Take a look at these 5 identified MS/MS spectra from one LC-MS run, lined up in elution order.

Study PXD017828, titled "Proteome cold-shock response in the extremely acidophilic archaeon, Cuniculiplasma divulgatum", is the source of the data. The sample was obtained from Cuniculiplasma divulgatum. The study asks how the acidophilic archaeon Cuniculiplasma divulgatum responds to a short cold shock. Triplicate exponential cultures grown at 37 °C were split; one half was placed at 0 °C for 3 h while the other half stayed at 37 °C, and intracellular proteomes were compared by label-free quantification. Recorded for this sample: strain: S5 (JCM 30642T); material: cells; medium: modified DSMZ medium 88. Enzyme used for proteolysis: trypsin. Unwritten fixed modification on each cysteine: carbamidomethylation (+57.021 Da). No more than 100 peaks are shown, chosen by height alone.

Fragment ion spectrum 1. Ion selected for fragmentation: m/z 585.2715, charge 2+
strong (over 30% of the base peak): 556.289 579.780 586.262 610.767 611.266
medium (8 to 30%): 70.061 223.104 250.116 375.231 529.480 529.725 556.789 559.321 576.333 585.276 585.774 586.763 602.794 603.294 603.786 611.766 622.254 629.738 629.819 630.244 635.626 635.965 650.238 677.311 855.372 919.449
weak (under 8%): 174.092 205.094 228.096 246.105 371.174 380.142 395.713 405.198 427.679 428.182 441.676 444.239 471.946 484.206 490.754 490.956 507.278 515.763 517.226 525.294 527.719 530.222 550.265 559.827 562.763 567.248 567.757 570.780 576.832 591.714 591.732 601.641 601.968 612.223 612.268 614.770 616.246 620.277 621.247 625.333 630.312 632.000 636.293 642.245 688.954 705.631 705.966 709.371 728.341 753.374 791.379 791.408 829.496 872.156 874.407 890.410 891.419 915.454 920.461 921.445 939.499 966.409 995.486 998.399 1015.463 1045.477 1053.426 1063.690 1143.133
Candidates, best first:
#1 SYELGENETK (confidence 0.90)
Calculated monoisotopic mass: 1168.5248 Da; Source protein: CRISPR-associated protein Csb1 (CSP5_1640, A0A1N5W358)
Peak annotations:
223.104,a2
380.142,b3
620.277,y5
677.311,y6
919.449,y8

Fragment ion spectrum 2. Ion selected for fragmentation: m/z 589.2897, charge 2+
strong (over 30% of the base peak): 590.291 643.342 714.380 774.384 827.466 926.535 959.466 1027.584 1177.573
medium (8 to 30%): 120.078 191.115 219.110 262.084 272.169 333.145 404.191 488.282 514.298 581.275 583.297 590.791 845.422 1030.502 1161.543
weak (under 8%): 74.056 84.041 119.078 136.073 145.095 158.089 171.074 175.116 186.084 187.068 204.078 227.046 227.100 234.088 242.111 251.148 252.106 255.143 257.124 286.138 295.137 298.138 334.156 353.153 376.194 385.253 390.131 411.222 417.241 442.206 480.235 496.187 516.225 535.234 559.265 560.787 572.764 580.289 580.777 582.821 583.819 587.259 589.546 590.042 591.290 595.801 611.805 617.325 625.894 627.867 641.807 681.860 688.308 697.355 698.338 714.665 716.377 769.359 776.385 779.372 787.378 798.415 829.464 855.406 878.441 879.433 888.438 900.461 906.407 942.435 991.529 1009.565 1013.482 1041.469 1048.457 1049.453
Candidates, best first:
#1 FANAMEEIPR (confidence 0.99)
Calculated monoisotopic mass: 1176.5597 Da
Peak annotations:
158.089,y1-17
175.116,y1
191.115,a2
219.110,b2
255.143,y2-17
257.124,internal-ANA
272.169,y2
385.253,y3
390.131,internal-MEE
404.191,b4
480.235,y8^2
514.298,y4
535.234,b5
580.289,precursor-18^2
580.777,precursor-17^2
643.342,y5
774.384,y6
845.422,y7
906.407,b8
942.435,y8-17
959.466,y8
1013.482,y9-17
1030.502,y9
1177.573,precursor

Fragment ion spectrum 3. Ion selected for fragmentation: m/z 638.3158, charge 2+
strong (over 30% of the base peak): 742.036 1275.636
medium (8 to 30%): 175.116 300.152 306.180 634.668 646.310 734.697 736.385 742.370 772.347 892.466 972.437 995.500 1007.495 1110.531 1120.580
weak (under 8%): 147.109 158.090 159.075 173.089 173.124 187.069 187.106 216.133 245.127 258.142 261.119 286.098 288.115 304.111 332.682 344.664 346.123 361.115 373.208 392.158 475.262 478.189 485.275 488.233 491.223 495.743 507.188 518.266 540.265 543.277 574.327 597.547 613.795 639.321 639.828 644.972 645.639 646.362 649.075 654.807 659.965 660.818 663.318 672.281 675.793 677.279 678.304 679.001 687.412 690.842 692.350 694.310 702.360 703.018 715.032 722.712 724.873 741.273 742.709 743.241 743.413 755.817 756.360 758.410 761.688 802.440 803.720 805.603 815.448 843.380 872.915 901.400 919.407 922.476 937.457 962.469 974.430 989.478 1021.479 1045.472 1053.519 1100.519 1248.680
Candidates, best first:
#1 MNDLDLVGVSGR (confidence 0.90)
Calculated monoisotopic mass: 1274.6289 Da; Source protein: Alanine--tRNA ligase (alaS, A0A1N5SZ57)
Peak annotations:
158.090,y1-17
175.116,y1
361.115,b3
475.262,y5
574.327,y6
687.412,y7
802.440,y8
1275.636,precursor

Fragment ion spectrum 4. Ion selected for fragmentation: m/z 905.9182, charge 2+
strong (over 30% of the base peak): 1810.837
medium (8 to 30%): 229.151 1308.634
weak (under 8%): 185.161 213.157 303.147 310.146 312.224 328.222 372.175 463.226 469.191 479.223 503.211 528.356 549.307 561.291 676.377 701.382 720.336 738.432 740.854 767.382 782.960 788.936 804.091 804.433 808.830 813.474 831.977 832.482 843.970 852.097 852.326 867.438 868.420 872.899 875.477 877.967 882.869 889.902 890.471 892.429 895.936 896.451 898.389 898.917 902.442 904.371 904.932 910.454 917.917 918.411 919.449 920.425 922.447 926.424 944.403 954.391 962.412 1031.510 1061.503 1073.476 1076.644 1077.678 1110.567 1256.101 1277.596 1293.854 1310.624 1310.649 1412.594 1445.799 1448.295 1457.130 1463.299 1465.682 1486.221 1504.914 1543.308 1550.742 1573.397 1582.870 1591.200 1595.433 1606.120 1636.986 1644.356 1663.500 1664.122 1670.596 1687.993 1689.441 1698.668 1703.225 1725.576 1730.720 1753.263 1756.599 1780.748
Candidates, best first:
#1 LEEMPGEEGYPAYLGR (confidence 0.90)
Calculated monoisotopic mass: 1809.8244 Da; Source protein: A-type ATP synthase subunit A (atpA, A0A1N5S1F9)
Peak annotations:
372.175,b3
503.211,b4
676.377,y6
720.336,y13^2
896.451,y8
954.391,b9-18
1308.634,y12
1810.837,precursor

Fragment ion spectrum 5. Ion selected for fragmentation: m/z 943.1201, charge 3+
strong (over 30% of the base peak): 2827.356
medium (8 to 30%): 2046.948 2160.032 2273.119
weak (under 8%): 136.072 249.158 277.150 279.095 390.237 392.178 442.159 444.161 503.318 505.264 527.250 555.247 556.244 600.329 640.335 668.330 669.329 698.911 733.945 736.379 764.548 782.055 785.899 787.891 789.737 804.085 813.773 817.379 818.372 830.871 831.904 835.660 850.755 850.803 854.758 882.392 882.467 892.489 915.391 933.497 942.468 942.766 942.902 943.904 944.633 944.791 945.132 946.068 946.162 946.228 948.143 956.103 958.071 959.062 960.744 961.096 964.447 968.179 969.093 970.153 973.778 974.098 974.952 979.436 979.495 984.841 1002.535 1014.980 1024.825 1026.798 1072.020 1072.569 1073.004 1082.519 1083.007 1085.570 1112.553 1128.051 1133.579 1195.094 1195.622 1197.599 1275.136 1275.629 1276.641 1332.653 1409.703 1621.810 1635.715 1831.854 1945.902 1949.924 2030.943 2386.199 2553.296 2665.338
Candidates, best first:
#1 YDYLLITNPVEGDHTTITGFSEDAR (confidence 0.90)
Calculated monoisotopic mass: 2826.3348 Da; Source protein: Sulfide:quinone oxidoreductase (CPM_1392, A0A1N5VJ58)
Peak annotations:
442.159,b3
527.250,a4
555.247,b4
640.335,a5
668.330,b5
669.329,b5 iso1
818.372,y15^2
882.392,y8
882.467,b7
964.447,y18-18^2
1014.980,y19-18^2
1128.051,y21-18^2
1275.136,y23^2
1275.629,y23^2 iso1
1332.653,y24^2
1831.854,y17
1945.902,y18
2046.948,y19
2160.032,y20
2273.119,y21
2386.199,y22
2827.356,precursor